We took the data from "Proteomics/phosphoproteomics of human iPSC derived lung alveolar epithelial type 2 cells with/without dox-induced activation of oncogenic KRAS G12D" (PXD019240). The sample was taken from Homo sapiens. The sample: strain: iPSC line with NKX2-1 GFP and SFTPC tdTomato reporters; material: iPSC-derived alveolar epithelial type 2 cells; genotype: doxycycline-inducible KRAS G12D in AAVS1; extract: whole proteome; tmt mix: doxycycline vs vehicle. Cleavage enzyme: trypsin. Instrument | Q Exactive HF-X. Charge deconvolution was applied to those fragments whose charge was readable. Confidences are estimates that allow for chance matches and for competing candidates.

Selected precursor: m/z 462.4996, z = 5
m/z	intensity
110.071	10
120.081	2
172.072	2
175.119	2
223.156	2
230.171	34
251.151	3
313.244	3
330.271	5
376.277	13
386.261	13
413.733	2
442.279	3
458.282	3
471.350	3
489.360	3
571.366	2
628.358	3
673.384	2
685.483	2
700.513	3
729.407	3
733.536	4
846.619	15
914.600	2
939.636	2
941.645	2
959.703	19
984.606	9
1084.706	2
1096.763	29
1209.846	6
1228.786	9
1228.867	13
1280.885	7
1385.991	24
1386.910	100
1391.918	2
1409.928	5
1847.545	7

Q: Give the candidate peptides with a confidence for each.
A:
* LK[+229.1629]GSGNLEAIHIIK[+229.1629]K[+229.1629]: very high

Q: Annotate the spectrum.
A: H immonium (110.071), intact tag (230.171), y1 (376.277), b2 (471.350), y2 (733.536), y3 (846.619), y4 (959.703), y5 (1096.763), y6 (1209.846), y7 (1280.885), y8-H2O (1391.918), y8 (1409.928)

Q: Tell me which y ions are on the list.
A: y1, y2, y3, y4, y5, y6, y7 and y8.

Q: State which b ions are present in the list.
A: b2.